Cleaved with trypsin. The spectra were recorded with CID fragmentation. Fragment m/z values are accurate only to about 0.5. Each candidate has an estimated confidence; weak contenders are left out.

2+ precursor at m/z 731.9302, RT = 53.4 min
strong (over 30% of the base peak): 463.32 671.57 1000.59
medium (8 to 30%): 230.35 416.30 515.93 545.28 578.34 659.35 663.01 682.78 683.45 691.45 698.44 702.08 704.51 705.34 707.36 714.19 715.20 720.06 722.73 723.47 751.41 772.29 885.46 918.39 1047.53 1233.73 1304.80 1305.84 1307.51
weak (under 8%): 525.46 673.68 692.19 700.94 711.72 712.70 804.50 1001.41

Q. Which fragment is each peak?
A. 463.32 [y2] | 578.34 [y3] | 691.45 [y4] | 804.50 [y5] | 1047.53 [y7] | 416.30 [b2] | 545.28 [b3] | 659.35 [b4] | 772.29 [b5] | 885.46 [b6] | 1000.59 [b7] | 722.73 [precursor-H2O 2+] | 1001.41 [b7 isotope]

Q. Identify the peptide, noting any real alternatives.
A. [TMT6plex]-SVENLLDSK[TMT6plex] - 0.99

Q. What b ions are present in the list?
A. b2, b3, b4, b5, b6 and b7.